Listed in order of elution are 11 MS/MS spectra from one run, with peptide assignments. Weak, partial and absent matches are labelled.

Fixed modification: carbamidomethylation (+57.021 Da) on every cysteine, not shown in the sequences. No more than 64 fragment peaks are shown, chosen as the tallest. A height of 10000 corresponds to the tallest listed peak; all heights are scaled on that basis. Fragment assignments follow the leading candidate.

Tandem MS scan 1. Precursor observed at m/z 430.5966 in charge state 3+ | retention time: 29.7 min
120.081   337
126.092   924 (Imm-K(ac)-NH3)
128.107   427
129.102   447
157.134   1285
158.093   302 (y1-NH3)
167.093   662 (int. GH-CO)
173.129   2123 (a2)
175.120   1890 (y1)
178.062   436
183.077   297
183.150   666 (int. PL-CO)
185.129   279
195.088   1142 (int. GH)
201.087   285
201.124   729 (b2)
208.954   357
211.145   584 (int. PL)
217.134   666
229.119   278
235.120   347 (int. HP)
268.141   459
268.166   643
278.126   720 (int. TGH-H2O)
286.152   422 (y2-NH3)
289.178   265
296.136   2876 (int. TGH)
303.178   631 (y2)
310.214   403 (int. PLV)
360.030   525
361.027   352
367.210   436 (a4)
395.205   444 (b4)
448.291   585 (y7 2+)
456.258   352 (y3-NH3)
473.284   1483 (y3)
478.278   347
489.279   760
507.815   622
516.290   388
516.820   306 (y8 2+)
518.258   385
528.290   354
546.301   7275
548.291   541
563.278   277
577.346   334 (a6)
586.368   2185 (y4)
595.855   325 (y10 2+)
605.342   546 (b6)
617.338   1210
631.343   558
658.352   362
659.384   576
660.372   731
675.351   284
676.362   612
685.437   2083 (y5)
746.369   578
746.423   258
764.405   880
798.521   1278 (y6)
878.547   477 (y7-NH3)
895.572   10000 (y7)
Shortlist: {"VTGHPLVLK[Acetyl]QR": "confident"}
Intensity explained: 59%
Taxon: Saccharomyces cerevisiae
Neutral mass: 1288.768 Da

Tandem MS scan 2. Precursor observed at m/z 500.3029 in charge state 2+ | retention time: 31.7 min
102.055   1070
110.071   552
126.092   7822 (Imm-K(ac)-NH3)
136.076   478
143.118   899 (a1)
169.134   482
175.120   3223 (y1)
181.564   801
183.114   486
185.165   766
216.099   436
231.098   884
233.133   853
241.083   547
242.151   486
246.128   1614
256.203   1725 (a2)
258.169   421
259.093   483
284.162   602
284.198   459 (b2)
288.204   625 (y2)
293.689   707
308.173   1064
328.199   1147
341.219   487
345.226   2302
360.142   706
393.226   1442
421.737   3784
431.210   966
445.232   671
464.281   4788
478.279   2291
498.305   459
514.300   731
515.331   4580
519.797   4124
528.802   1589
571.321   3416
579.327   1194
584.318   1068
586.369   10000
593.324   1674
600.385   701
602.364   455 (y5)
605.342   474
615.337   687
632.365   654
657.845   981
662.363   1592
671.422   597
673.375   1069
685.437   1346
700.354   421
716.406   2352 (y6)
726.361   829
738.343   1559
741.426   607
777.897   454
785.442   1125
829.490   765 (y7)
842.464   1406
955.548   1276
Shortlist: {"K[Acetyl]LNTNVIR": "fairly confident"}
Intensity explained: 19%
Taxon: Saccharomyces cerevisiae
Neutral mass: 998.591 Da

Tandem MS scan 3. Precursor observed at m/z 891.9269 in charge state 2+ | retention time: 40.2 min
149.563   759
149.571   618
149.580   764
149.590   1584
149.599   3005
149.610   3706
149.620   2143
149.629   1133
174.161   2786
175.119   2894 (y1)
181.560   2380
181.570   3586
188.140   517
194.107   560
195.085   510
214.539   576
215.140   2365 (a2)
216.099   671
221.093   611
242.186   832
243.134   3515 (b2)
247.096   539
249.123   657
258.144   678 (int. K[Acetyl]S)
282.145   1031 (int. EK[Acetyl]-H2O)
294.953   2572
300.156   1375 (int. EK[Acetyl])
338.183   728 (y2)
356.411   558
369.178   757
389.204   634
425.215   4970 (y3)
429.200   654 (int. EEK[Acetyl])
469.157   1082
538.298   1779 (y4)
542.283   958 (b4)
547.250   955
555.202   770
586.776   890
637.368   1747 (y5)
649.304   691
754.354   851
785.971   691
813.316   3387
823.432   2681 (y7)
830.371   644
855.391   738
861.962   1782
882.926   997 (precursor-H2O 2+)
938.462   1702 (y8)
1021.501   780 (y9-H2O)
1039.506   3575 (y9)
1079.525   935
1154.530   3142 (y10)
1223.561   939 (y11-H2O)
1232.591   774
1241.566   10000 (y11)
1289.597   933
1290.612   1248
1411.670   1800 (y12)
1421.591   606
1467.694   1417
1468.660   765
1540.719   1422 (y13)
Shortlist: {"LEEK[Acetyl]SDTDGEVISYR": "confident"}
Intensity explained: 49%
Taxon: Saccharomyces cerevisiae
Neutral mass: 1781.839 Da

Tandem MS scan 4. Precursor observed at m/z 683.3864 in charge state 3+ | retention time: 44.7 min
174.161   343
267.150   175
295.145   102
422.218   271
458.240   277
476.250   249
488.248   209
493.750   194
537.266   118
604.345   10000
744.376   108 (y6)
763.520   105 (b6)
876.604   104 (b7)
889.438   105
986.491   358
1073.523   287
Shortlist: {"K[Acetyl]LLRPILQDNANNNVQR": "tentative"}
Neutral mass: 2047.137 Da

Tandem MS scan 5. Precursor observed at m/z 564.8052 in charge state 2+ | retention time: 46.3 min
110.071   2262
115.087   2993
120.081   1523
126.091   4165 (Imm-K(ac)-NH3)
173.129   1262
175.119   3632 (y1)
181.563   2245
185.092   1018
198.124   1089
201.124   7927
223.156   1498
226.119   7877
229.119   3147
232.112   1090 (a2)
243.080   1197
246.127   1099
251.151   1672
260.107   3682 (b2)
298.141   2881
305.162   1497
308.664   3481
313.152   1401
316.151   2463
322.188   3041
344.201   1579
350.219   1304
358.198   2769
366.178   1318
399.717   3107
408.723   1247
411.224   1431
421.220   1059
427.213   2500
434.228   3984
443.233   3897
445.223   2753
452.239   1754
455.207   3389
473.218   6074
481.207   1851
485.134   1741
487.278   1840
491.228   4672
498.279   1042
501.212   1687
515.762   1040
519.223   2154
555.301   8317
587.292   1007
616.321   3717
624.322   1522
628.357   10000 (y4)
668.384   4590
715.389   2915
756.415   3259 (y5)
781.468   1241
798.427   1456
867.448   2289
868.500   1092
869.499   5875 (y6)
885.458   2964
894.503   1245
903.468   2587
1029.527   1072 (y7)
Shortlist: {"VCLQPK[Acetyl]WR": "confident"}
Intensity explained: 19%
Taxon: Saccharomyces cerevisiae
Neutral mass: 1127.596 Da

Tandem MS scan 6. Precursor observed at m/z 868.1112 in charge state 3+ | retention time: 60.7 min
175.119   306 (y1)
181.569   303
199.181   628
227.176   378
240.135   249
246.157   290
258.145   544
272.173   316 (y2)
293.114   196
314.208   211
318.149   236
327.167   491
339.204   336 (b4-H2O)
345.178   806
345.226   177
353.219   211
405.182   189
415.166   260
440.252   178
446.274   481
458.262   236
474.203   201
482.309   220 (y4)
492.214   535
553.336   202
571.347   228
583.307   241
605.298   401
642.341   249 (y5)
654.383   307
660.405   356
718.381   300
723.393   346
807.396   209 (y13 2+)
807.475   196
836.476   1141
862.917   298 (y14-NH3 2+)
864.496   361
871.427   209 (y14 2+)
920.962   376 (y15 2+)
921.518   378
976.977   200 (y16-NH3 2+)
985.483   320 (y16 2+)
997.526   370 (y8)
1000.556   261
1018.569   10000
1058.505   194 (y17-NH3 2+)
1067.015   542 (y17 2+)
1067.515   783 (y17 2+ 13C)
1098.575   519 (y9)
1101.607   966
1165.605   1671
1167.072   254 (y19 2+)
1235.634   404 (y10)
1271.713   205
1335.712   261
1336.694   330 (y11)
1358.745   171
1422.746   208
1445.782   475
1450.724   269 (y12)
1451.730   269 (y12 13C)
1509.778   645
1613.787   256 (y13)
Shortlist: {"VGLSLYEVQYNTHTNAK[Acetyl]CPIPR": "confident"}
Intensity explained: 22%
Taxon: Saccharomyces cerevisiae
Neutral mass: 2601.312 Da

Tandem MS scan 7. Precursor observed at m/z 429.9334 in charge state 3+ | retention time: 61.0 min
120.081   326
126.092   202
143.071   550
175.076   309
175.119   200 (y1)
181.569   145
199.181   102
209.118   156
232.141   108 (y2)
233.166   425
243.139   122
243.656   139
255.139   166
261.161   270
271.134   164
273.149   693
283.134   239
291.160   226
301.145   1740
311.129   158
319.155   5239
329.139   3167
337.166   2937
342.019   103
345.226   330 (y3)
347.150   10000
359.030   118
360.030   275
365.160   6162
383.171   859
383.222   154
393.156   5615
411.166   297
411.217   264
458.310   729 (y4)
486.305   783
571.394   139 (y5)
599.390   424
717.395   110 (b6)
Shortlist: {"[Acetyl]-LYKGNVIILGR": "tentative", "LYK[Acetyl]GNVIILGR": "tentative"}
These differ only in where the modification sits.
Taxon: Saccharomyces cerevisiae
Neutral mass: 1286.778 Da

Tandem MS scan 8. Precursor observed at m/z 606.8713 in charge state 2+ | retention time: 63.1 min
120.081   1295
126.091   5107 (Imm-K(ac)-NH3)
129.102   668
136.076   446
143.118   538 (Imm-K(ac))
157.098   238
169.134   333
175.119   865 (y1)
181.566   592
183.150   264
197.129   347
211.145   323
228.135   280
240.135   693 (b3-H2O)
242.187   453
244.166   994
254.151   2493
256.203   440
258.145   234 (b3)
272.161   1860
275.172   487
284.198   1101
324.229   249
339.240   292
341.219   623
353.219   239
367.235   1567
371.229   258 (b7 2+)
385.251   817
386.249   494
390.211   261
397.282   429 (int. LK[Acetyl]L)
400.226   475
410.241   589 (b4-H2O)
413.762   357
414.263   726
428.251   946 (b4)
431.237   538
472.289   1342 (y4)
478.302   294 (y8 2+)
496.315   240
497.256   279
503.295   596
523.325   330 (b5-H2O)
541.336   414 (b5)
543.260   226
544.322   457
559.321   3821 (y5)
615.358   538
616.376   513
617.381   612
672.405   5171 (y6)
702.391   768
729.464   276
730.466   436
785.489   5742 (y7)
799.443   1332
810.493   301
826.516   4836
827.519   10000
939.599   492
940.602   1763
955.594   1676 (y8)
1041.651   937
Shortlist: {"GSLK[Acetyl]LLSSPLR": "confident"}
Intensity explained: 39%
Taxon: Saccharomyces cerevisiae
Neutral mass: 1211.728 Da

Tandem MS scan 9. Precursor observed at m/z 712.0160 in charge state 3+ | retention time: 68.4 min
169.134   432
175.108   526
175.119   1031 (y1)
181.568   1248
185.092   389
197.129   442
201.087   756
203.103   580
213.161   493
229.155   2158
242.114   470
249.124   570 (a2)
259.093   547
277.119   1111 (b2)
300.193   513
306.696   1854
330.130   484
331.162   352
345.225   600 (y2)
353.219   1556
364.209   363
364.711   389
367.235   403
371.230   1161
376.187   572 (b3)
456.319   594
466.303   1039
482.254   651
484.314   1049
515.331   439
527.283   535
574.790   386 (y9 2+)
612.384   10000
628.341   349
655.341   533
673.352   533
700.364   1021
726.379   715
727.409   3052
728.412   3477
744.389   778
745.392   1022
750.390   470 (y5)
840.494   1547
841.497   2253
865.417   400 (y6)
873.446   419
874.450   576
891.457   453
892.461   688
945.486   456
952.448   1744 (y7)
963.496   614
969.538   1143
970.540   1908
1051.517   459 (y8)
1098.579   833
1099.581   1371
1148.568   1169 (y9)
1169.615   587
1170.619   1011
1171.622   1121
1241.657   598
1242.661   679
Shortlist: {"FEVVGGYFSPVSDNYQK[Acetyl]R": "fairly confident"}
Intensity explained: 13%
Taxon: Saccharomyces cerevisiae
Neutral mass: 2133.026 Da

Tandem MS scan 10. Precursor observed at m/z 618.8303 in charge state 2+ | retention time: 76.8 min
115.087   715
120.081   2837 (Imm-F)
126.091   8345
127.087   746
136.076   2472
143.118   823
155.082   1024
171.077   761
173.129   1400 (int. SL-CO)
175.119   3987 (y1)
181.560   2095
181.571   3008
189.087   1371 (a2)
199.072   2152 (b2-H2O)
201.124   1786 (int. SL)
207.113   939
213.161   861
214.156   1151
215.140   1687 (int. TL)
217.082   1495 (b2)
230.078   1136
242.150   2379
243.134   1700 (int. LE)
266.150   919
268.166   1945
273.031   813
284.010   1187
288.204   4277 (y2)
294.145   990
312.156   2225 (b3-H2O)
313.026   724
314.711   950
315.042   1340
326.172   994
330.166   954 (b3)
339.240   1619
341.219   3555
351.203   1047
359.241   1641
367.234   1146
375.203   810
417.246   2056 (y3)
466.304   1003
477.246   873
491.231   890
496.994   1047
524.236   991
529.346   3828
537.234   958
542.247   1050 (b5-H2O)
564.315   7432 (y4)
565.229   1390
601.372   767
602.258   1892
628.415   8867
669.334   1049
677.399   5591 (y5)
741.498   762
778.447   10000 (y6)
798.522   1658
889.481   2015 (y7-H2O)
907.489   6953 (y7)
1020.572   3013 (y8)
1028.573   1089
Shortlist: {"ESLETLFEIR": "confident"}
Intensity explained: 47%
Taxon: Saccharomyces cerevisiae
Neutral mass: 1235.646 Da

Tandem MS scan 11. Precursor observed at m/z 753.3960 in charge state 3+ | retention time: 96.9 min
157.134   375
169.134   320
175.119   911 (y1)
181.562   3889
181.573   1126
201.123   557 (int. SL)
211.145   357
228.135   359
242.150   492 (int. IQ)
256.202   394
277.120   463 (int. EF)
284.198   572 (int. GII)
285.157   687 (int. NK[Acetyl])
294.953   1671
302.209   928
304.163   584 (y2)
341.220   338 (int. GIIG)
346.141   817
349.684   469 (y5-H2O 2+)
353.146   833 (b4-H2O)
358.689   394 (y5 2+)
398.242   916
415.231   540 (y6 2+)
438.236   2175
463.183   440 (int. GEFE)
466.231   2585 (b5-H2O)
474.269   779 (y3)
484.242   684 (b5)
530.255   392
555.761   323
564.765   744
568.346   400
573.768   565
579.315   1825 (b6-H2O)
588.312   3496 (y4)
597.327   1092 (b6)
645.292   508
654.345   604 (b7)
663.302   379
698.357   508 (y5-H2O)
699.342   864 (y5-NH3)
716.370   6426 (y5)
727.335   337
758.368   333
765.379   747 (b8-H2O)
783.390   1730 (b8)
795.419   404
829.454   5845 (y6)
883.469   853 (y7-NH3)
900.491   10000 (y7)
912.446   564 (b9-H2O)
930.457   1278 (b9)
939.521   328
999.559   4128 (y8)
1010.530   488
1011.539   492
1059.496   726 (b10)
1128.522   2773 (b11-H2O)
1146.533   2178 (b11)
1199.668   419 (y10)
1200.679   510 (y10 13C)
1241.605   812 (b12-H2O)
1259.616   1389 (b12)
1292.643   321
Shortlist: {"EPSGIIGEFESLVAIQNK[Acetyl]ER": "confident"}
Intensity explained: 76%
Taxon: Saccharomyces cerevisiae
Neutral mass: 2257.166 Da

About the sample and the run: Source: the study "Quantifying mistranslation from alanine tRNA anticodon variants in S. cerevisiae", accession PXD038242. The sample was obtained from Saccharomyces cerevisiae. Recorded for this sample: material: cells; medium: medium lacking leucine and uracil. For digestion, trypsin was used. The peptide ions were fragmented by HCD; the mass spectrometer was Orbitrap Eclipse.